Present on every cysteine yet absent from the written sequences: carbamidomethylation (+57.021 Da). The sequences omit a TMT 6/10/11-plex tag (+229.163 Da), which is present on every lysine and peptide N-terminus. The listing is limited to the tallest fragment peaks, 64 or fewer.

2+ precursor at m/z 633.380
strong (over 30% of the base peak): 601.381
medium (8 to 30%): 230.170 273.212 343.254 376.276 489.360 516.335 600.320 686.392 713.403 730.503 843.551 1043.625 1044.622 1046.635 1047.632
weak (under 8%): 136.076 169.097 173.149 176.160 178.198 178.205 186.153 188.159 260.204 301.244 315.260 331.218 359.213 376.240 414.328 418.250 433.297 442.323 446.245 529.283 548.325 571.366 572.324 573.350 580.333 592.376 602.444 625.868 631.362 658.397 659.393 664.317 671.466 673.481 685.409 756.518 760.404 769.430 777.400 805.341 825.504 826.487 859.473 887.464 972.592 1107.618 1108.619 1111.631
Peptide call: ESM(+15.99)AIIK (good, 90%)
Explained intensity: 55%
Protein match: Ras-related GTP-binding protein C (Rragc, Q99K70)
Location: 312-318
Neutral mass: 1264.745 Da
Residues whose order the peaks leave open: none
Peak labels:
  376.276 y(1)
  489.360 y(2)
  602.444 y(3)
  673.481 y(4)
  359.213 b(1)
  446.245 b(2)
  664.317 b(4)
  777.400 b(5)
  756.518 y(5)-CH4SO
  843.551 y(6)-CH4SO
  529.283 b(3)-CH4SO
  600.320 b(4)-CH4SO
  713.403 b(5)-CH4SO
  826.487 b(6)-CH4SO
  331.218 a(1)
  418.250 a(2)
  601.381 prec-CH4SO++
  230.170 cleaved tag

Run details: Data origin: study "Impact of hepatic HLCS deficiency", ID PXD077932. Source organism: Mus musculus. Experimental condition: run type: fraction series; material: liver; genotype: Hlcs floxed; time: 24 h fasted; tmt mix: eGFP-injected control and iCre-injected Hlcs liver knockout; fraction: 13. Cleavage enzyme: trypsin. Mass spectrometer Orbitrap Fusion Lumos, fragmentation HCD.